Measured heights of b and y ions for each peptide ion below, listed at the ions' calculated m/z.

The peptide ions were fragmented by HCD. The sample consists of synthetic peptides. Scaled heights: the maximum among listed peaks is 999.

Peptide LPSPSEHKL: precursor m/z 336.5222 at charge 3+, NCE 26
132.10	30	y1+
199.13	20	y3++
211.14	30	b2+
260.20	140	y2+
307.17	20	y5++
355.70	729	y6++
397.26	200	y3+
399.21	400	y7++
438.73	40	b8++
447.74	430	y8++
526.30	50	y4+
613.33	230	y5+
710.38	999	y6+
797.42	420	y7+

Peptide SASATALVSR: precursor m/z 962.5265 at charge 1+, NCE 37
159.08	202	b2+
175.12	999	y1+
246.11	106	b3+
262.15	287	y2+
317.15	234	b4+
361.22	191	y3+
418.19	149	b5+
474.30	128	y4+
489.23	542	b6+
545.34	181	y5+
602.31	298	b7+
804.46	138	y8+

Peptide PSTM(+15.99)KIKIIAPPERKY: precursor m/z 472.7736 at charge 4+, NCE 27
182.08	111	y1+
185.09	111	b2+
233.64	111	y3++
337.68	37	b6++
346.69	37	y5++
367.22	37	b10+++
395.22	999	y6++
399.57	185	b11+++
401.73	148	b7++
405.58	37	y10+++
430.73	148	y7++
458.27	148	b8++
466.28	74	y3+
487.28	74	y8++
514.81	74	b9++
543.82	148	y9++
550.33	814	b10++
561.27	37	b5+
568.67	185	y14+++
569.67	37	b15+++
595.32	148	y4+
597.68	407	y15+++
607.87	74	y10++
674.35	37	b6+
692.37	703	y5+
789.43	296	y6+
860.46	74	y7+

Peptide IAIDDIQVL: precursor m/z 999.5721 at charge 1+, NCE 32
132.10	90	y1+
185.13	410	b2+
231.17	10	y2+
298.21	150	b3+
359.23	30	y3+
413.24	180	b4+
528.27	999	b5+
641.35	140	b6+
769.41	100	b7+
868.48	50	b8+

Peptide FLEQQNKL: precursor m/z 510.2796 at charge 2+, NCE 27
132.10	80	y1+
260.20	80	y2+
261.16	450	b2+
374.24	110	y3+
380.20	60	y6++
390.20	70	b3+
630.36	140	y5+
759.40	999	y6+
872.48	210	y7+

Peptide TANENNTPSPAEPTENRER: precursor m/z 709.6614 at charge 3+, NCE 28
173.09	80	b2+
287.14	40	b3+
416.18	60	b4+
451.23	90	y7++
515.75	10	y8++
530.22	20	b5+
599.79	70	y10++
643.31	40	y11++
644.26	20	b6+
691.84	999	y12++
742.36	270	y13++
745.31	40	b7+
799.38	230	y14++
856.40	340	y15++
912.41	50	b17++
920.92	140	y16++
977.95	160	y17++

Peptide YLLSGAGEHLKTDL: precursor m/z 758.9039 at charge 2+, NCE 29
132.10	20	y1+
247.13	40	y2+
277.15	999	b2+
348.18	60	y3+
390.24	120	b3+
476.27	180	y4+
477.27	70	b4+
520.77	60	y10++
521.27	20	b10++
534.29	10	b5+
564.29	210	y11++
585.32	30	b11++
589.36	80	y5+
605.33	20	b6+
620.83	450	y12++
635.84	50	b12++
677.37	100	y13++
693.36	200	b13++
726.41	110	y6+
791.39	20	b8+
855.46	30	y7+
912.48	130	y8+
928.45	60	b9+
983.52	70	y9+
1040.54	250	y10+
1041.54	130	b10+
1127.57	509	y11+
1169.63	60	b11+
1240.65	370	y12+
1353.74	20	y13+

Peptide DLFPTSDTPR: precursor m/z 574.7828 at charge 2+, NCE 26
229.12	579	b2+
272.17	10	y2+
373.22	40	y3+
376.19	170	b3+
387.19	999	y7++
460.73	569	y8++
488.25	20	y4+
676.33	60	y6+
773.38	759	y7+
920.45	70	y8+

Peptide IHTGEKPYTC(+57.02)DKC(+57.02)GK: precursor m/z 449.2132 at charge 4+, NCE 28
147.11	21	y1+
204.13	43	y2+
246.63	32	y4++
251.15	494	b2+
304.15	11	y5++
352.20	64	b3+
364.16	107	y3+
376.83	591	y9+++
382.21	21	b7++
384.16	32	y6++
409.22	21	b4+
419.53	43	y10+++
434.69	118	y7++
463.74	11	b8++
481.55	140	y12+++
492.26	86	y4+
514.26	11	b9++
515.23	999	y13+++
516.22	247	y8++
530.91	11	b13+++
538.26	161	b5+
549.91	64	b14+++
560.92	763	y14+++
564.74	967	y9++
607.29	64	y5+
628.79	86	y10++
666.36	43	b6+
693.31	43	y11++
721.82	129	y12++
767.32	97	y6+
772.35	54	y13++
868.37	118	y7+
1031.43	43	y8+
1128.48	43	y9+

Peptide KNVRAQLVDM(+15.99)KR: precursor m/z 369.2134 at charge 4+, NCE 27
152.11	23	y2++
175.12	207	y1+
225.63	999	y3++
283.14	46	y4++
303.21	218	y2+
332.68	23	y5++
342.21	23	b3+
349.21	482	b6++
389.22	23	y6++
405.75	218	b7++
411.24	80	y10+++
449.25	299	y11+++
450.25	69	y3+
453.25	11	y7++
455.29	92	b8++
512.80	413	b9++
565.28	276	y4+
566.82	46	y9++
664.34	80	y5+
697.41	57	b6+
777.43	11	y6+
810.49	34	b7+

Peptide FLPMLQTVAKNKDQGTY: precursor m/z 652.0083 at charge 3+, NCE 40
182.08	999	y1+
261.16	460	b2+
283.13	340	y2+
468.21	70	y4+
477.24	30	y8++
612.81	60	y11++
622.35	30	b11++
676.84	40	y12++
711.33	270	y6+
733.39	80	y13++
798.91	60	y14++
825.37	340	y7+
847.43	60	y15++
953.47	250	y8+
1024.51	380	y9+
1123.57	130	y10+
1224.62	210	y11+
1465.76	30	y13+

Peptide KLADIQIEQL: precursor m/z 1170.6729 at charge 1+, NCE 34
242.19	70	b2+
260.16	100	y2+
313.22	270	b3+
389.20	80	y3+
428.25	539	b4+
541.33	839	b5+
669.39	999	b6+
782.48	739	b7+
911.52	559	b8+
1039.58	280	b9+

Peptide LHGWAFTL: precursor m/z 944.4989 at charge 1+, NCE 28
233.15	50	y2+
251.15	619	b2+
308.17	569	b3+
380.22	130	y3+
494.25	470	b4+
565.29	999	b5+
637.33	50	y5+
694.36	210	y6+
712.36	949	b6+
813.40	519	b7+
831.41	370	y7+